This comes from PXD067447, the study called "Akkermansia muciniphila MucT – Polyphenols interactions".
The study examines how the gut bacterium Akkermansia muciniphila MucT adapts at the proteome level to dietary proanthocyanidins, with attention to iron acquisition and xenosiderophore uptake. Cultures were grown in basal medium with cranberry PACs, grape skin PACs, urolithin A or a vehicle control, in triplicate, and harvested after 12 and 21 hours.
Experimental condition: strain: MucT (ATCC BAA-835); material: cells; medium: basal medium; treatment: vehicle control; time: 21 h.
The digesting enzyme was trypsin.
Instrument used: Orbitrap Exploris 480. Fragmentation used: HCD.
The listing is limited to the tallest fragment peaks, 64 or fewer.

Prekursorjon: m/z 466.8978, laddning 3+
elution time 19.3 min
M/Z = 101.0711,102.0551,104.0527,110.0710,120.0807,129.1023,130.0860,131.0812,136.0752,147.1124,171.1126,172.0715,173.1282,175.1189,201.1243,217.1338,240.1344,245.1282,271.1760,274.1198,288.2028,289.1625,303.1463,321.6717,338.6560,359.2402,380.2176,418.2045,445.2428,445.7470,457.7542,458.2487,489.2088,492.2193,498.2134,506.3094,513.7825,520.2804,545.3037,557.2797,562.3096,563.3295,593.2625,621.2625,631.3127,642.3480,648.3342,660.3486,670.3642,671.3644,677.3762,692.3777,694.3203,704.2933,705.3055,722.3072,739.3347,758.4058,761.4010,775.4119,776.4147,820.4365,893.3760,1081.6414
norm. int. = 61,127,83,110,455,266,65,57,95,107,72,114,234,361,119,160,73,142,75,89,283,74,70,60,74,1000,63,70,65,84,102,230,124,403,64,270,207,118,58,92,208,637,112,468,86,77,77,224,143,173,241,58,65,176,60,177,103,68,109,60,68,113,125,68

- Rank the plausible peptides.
  1. YRGDETNGFALR (high, 99%)

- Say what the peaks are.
  175.12 → y1
288.20 → y2
359.24 → y3
506.31 → y4
563.33 → y5
677.38 → y6
492.22 → b4
621.26 → b5
722.31 → b6
893.38 → b8
271.18 → y2-NH3
660.35 → y6-NH3
761.40 → y7-NH3
303.15 → b2-NH3
704.29 → b6-H2O
172.07 → internal NG
102.06 → imm E
120.08 → imm F
136.08 → imm Y

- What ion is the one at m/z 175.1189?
  m/z 175.1189 represents y1, namely the last residue (R), charge 1+.